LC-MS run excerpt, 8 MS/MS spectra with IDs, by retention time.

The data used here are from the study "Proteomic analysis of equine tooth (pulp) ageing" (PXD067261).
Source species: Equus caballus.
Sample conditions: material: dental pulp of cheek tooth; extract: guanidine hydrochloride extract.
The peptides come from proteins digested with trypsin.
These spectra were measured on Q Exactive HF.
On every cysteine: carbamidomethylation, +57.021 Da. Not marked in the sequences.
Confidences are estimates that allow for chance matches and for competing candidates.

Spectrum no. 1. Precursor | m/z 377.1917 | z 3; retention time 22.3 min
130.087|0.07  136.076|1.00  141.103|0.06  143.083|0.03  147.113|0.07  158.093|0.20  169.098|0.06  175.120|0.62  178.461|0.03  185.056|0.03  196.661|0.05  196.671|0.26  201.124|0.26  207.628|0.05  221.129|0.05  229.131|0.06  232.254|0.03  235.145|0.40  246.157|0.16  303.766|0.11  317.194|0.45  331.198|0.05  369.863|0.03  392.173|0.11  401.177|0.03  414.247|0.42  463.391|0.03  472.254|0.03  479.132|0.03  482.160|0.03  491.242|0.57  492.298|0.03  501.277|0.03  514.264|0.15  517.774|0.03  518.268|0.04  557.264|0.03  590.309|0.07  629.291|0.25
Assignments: 175.12 -> y1 +R; 246.16 -> y2 +A; 317.19 -> y3 +A; 414.25 -> y4 +P; 207.63 -> y4 2+; 501.28 -> y5 +S; 514.26 -> b4; 629.29 -> b5 +D; 158.09 -> y1-NH3; 229.13 -> y2-NH3; 201.12 -> a2; 141.10 -> int(PA-CO); 143.08 -> int(AA); 169.10 -> int(PA); 401.18 -> int(RED)
Peptide call: DLREDSPAAR
Estimated confidence: 99%
Mass error: +0.8 ppm | Cleavages seen: 6 of 9 | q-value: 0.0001 | Taxon: Equus caballus | Order taken from the database: D1-E4

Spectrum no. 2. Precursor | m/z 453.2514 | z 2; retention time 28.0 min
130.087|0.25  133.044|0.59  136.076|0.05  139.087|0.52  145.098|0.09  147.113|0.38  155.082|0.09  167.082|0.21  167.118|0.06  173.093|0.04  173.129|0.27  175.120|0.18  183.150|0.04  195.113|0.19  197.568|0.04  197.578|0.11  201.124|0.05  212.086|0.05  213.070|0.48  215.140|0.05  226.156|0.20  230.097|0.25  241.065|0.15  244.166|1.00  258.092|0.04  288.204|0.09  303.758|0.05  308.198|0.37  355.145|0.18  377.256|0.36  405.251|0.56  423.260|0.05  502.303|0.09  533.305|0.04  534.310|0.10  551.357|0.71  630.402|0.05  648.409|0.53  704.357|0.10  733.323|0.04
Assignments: 147.11 -> y1 +K; 244.17 -> y2 +P; 551.36 -> y5 +PPI; 648.41 -> y6 +P; 258.09 -> b2 +CP; 355.15 -> b3 +P; 130.09 -> y1-NH3; 226.16 -> y2-H2O; 133.04 -> a1; 230.10 -> a2; 167.12 -> int(PP-CO); 195.11 -> int(PP); 308.20 -> int(PPI); 405.25 -> int(PPPI); 502.30 -> int(PPPPI)
Peptide call: CPPPPIPK
Estimated confidence: 95%
Mass error: +4.6 ppm | Cleavages seen: 4 of 7 | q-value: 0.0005 | Taxon: Equus caballus | Order taken from the database: C1-P2, P4-I6

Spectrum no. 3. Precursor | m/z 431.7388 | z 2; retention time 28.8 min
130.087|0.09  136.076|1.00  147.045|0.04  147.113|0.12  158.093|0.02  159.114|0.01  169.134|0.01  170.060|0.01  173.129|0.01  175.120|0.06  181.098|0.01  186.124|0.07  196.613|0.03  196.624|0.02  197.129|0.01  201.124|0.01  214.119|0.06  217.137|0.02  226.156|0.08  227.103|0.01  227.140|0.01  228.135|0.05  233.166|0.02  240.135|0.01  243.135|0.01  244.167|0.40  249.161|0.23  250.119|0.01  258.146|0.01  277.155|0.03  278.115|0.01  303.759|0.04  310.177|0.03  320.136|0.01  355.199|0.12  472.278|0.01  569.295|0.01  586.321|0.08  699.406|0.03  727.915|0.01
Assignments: 147.11 -> y1 +K; 244.17 -> y2 +P; 472.28 -> y4 +VE; 586.32 -> y5 +N; 699.41 -> y6 +L; 277.16 -> b2 +YL; 130.09 -> y1-NH3; 226.16 -> y2-H2O; 227.14 -> y2-NH3; 355.20 -> y3-H2O; 569.30 -> y5-NH3; 249.16 -> a2; 186.12 -> int(NV-CO); 214.12 -> int(NV); 227.10 -> int(EP); 228.14 -> int(LN); 136.08 -> Y immonium
Peptide call: YLNVEPK
Estimated confidence: 99%
Mass error: +4.0 ppm | Cleavages seen: 5 of 6 | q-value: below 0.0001 | Order taken from the database: V4-E5

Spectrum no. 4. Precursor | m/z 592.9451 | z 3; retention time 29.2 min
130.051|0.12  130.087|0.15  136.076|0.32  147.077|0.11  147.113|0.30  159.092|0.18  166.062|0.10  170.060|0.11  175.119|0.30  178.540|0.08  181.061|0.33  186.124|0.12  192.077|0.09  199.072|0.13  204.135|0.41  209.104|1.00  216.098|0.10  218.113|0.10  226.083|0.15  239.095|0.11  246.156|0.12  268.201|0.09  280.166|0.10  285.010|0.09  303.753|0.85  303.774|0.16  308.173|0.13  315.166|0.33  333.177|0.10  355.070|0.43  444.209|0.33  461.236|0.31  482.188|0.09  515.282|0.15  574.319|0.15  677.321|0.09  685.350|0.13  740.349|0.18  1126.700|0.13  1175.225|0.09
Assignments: 147.11 -> y1 +K; 204.14 -> y2 +G; 333.18 -> y3 +E; 461.24 -> y4 +Q; 574.32 -> y5 +L; 130.09 -> y1-NH3; 186.12 -> y2-H2O; 315.17 -> y3-H2O; 444.21 -> y4-NH3; 685.35 -> y6-NH3; 226.08 -> b2-H2O; 740.35 -> b6-H2O; 216.10 -> a2
Peptide call: ENPRNFSDDQLQEGK
Estimated confidence: 90%
Mass error: +3.4 ppm | Cleavages seen: 5 of 14 | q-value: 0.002 | Taxon: Equus caballus | Order taken from the database: E1-Q10

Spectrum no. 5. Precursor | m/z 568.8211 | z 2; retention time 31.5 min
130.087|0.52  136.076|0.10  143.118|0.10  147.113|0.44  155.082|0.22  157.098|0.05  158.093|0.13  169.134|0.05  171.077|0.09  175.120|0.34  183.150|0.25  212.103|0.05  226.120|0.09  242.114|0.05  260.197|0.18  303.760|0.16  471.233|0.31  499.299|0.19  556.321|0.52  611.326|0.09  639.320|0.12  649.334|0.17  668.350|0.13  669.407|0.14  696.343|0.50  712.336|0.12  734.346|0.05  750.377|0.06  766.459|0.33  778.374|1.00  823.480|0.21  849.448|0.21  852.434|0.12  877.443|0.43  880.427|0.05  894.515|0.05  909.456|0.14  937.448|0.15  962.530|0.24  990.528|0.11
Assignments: 147.11 -> y1 +K; 260.20 -> y2 +L; 649.33 -> b5; 778.37 -> b6 +E; 877.44 -> b7 +V; 990.53 -> b8 +L; 130.09 -> y1-NH3; 750.38 -> a6; 849.45 -> a7; 962.53 -> a8; 136.08 -> Y immonium
Peptide call: IDRYTEVLK
Estimated confidence: 95%
Mass error: +3.4 ppm | Cleavages seen: 4 of 8 | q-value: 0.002 | Taxon: Equus caballus | Order taken from the database: I1-T5

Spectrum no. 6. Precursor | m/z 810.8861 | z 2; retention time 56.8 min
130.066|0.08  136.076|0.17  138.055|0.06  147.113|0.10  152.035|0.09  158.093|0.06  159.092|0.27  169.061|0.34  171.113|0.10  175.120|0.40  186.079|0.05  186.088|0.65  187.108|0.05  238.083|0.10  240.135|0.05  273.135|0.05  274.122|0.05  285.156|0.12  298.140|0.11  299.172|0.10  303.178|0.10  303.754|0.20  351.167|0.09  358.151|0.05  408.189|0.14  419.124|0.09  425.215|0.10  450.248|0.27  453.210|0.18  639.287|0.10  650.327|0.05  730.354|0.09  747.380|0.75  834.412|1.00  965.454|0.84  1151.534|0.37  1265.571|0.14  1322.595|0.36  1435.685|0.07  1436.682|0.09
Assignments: 175.12 -> y1 +R; 303.18 -> y2 +Q; 450.25 -> y3 +F; 650.33 -> y5 +AE; 747.38 -> y6 +P; 834.41 -> y7 +S; 965.45 -> y8 +M; 1151.53 -> y9 +W; 1265.57 -> y10 +N; 1322.60 -> y11 +G; 1435.69 -> y12 +L; 186.09 -> b2 +GQ; 299.17 -> b3 +L; 730.35 -> y6-NH3; 169.06 -> b2-NH3; 453.21 -> b5-NH3; 639.29 -> b6-NH3; 158.09 -> a2; 171.11 -> int(LG); 285.16 -> int(LGN); 298.14 -> int(PAE); 358.15 -> int(GNW); 159.09 -> W immonium; 1436.68 -> y12 13C
Peptide call: GQLGNWMSPAEFQR
Estimated confidence: 99%
Mass error: +3.8 ppm | Cleavages seen: 11 of 13 | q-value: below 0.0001 | Taxon: Equus caballus | Order taken from the database: G1-Q2, A10-E11

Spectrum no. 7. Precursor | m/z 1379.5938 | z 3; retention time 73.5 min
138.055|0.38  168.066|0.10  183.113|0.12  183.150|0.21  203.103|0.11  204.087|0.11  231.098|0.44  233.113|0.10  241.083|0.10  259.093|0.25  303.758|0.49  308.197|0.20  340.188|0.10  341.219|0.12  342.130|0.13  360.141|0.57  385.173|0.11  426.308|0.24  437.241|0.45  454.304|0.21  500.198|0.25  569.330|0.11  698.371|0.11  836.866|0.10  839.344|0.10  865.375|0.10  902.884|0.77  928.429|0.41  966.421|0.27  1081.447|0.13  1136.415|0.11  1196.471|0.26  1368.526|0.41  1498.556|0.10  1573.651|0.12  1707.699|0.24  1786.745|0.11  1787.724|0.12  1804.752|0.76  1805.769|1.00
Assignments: 233.11 -> y2 +VD; 865.38 -> y7; 966.42 -> y8 +T; 1081.45 -> y9 +D; 1196.47 -> y10 +D; 1368.53 -> y12 +GD; 1707.70 -> y15 +PLE; 1804.75 -> y16 +P; 902.88 -> y16 2+; 341.22 -> b4; 454.30 -> b5 +I; 569.33 -> b6 +D; 698.37 -> b7 +E; 928.43 -> b9 +DD; 1786.75 -> y16-H2O; 1787.72 -> y16-NH3; 426.31 -> a5; 203.10 -> int(TE-CO); 231.10 -> int(TE); 241.08 -> int(EE-H2O); 259.09 -> int(EE); 308.20 -> int(PPL); 340.19 -> int(PLE); 342.13 -> int(TEE-H2O); 360.14 -> int(TEE); 385.17 -> int(DPTA); 437.24 -> int(PPLE); 500.20 -> int(PTADD); 1805.77 -> y16 13C
Peptide call: LGLGIDEDDPTADDSSAAVTEEMPPLEGDDDTSRMEEVD
Estimated confidence: 90%
Mass error: +5.5 ppm | Cleavages seen: 13 of 38 | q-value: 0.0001 | Order taken from the database: L1-G4, P10-M23, P25-E27, G28-D29, S33-E37, V38-D39

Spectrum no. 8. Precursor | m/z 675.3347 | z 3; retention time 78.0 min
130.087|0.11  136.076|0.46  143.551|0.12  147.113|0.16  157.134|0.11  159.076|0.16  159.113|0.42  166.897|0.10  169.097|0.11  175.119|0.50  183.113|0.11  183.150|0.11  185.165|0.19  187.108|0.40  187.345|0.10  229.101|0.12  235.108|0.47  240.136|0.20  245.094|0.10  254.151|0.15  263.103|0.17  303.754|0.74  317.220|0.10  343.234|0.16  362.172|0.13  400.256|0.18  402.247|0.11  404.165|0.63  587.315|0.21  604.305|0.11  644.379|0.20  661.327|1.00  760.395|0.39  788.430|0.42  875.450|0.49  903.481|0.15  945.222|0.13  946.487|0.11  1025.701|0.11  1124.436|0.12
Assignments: 175.12 -> y1 +R; 402.25 -> y3 +NI; 604.31 -> y5 +SD; 661.33 -> y6 +G; 760.40 -> y7 +V; 263.10 -> b2 +DF; 362.17 -> b3 +V; 245.09 -> b2-H2O; 235.11 -> a2
Peptide call: DFVM(+15.99)NIVNSLDVGSDNIR
Estimated confidence: 90%
Mass error: +7.0 ppm | Cleavages seen: 7 of 17 | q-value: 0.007 | Taxon: Equus caballus | Order taken from the database: D1-F2, M4-D11, S14-D15, N16-I17